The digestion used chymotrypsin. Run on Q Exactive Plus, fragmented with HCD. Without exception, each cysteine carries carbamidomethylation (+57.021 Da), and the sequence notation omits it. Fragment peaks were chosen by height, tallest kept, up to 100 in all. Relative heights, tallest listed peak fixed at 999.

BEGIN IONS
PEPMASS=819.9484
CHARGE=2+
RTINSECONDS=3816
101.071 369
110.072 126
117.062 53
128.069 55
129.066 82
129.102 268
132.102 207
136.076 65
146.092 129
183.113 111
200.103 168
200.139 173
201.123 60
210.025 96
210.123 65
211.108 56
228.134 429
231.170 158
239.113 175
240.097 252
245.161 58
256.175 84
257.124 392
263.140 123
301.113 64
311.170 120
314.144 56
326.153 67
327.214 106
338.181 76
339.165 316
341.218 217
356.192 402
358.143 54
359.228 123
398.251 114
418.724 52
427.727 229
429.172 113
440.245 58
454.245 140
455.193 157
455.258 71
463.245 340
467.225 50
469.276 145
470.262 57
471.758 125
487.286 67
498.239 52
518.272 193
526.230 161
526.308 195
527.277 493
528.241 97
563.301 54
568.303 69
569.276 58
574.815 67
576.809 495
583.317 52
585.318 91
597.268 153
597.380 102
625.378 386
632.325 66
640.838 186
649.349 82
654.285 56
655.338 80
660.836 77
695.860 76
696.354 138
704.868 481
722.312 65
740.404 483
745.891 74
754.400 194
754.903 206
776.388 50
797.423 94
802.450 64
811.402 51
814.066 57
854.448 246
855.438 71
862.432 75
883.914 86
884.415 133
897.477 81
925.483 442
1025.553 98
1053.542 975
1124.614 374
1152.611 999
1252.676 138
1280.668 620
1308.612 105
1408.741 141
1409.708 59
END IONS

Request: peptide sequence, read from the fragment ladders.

Given a precursor m/z of 819.9484 and a charge of 2+, the neutral mass equals 1637.882 Da.

y series, read from the C-terminus, starting from water plus a proton (19.018):
y1 132.102: +113.084 = L/I
y2 231.170: +99.068 = V
y3 359.228: +128.058 = Q
y4 487.286: +128.058 = Q
Whole peptide (MH+) minus the last y ion: 1151.60 = a gap (residues unknown)

b series from the N-terminal end, starting value H+ (1.007):
b2 256.175: +255.168 = a gap that could be R + V
b3 327.214: +71.039 = A
b4 398.251: +71.037 = A
b5 526.308: +128.057 = Q
b6 625.378: +99.070 = V
b7 740.404: +115.026 = D
b8 797.423: +57.019 = G
b9 854.448: +57.025 = G
b10 925.483: +71.035 = A
b11 1053.542: +128.059 = Q
b12 1152.611: +99.069 = V
b13 1280.668: +128.057 = Q
Delta (MH+ - H2O - last b): 340.21 = a gap (residues unknown)

So far the sequence reads <gap 255.168>AAQVDGGAQVQQVL, with masses in place of the unread parts. L stands for leucine or isoleucine, which have the same mass.

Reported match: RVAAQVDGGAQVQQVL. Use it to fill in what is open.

RV accounts for the 255.168 gap (calc. 255.170).
Total: 1637.885 Da calculated, 1637.882 Da from the precursor.

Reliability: 99%
Fragment annotation:
mz,ion
1152.61,b12
1053.54,b11
1280.67,b13
576.81,b12++
527.28,b11++
740.40,b7
704.87,b14++
925.48,b10
228.13,QV internal
356.19,QVQ internal
257.12,QQ internal
625.38,b6
1124.61,a12
101.07,immonium Q
463.25,b10++
854.45,b9
427.73,b9++
341.22,y3-H2O
132.10,y1
754.90,b15++ iso1
526.31,b5
754.40,b15++
518.27,b11-H2O++
640.84,b13++
200.14,QV-CO internal
200.10,AQ internal
231.17,y2
469.28,y4-H2O
454.25,b10-H2O++
696.35,b14-NH3++
1252.68,a13
359.23,y3
398.25,b4
327.21,b3
597.38,a6
1025.55,a11
797.42,b8
256.18,b2
129.07,GA internal
695.86,b14-H2O++
745.89,b15-NH3++
455.26,VQQV internal
487.29,y4
632.33,b13-NH3++
301.11,DGGA internal
470.26,y4-NH3
314.14,GGAQ internal
418.72,b9-H2O++